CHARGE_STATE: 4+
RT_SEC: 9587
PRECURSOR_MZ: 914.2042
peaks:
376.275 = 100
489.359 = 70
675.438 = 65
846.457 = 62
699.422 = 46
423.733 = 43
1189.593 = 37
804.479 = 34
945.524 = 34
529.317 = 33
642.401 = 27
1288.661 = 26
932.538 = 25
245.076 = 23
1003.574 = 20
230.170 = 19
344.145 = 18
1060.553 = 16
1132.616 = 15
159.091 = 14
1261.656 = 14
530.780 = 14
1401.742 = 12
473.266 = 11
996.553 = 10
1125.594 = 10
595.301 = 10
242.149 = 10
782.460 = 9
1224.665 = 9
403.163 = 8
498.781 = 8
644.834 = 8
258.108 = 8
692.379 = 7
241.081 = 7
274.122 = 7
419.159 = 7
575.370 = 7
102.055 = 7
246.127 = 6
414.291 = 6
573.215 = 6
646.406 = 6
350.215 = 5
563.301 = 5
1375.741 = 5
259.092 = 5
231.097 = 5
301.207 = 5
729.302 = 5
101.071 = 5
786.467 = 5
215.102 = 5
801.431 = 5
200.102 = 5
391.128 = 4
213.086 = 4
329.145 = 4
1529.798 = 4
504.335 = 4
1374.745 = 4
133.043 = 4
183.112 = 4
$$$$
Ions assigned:
- 376.28: y1+
- 489.36: y2+
- 675.44: y3+
- 804.48: y4+
- 932.54: y5+
- 1003.57: y6+
- 1132.62: y7+
- 1261.66: y8+
- 1374.75: y9+
- 301.21: b1+
- 414.29: b2+
- 529.32: b3+
- 642.40: b4+
- 699.42: b5+
- 846.46: b6+
- 945.52: b7+
- 1060.55: b8+
- 1189.59: b9+
- 1288.66: b10+
- 1401.74: b11+
- 1529.80: b12+
- 786.47: y4-H2O+
- 782.46: b6-CH4SO+
- 996.55: b8-CH4SO+
- 1125.59: b9-CH4SO+
- 1224.67: b10-CH4SO+
- 200.10: int. AQ
- 213.09: int. ET-H2O
- 215.10: int. VD
- 231.10: int. ET
- 241.08: int. EE-H2O
- 242.15: int. LQ
- 245.08: int. DE
- 246.13: int. C[+57.0215]L-CO
- 258.11: int. QE
- 259.09: int. EE
- 274.12: int. C[+57.0215]L
- 329.15: int. EAQ
- 344.15: int. VDE
- 391.13: int. TEC[+57.0215]
- 403.16: int. EC[+57.0215]L
- 419.16: int. GM[+15.9949]VD
- 101.07: imm. Q
- 102.06: imm. E
- 133.04: imm. C(cam)
- 159.09: imm. W
- 230.17: tag ion
- 1375.74: y9+ isotope
First choice: [+229.1629]-ALDIGM[+15.9949]VDEVLQSSGETEC[+57.0215]LEEAQEWLK[+229.1629]
Assignment confidence: 99%
Backbone bonds with an ion: 21 of 27
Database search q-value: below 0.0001
Species: Felis catus
Measured neutral mass: 3652.788 Da
Order taken from the database: S13-C19

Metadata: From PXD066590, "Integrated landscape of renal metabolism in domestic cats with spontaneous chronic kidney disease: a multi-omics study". Material from Felis catus was analysed. Recorded for this sample: material: kidney cortex. Proteolytic enzyme: trypsin. For these measurements the instrument was Orbitrap Fusion Lumos.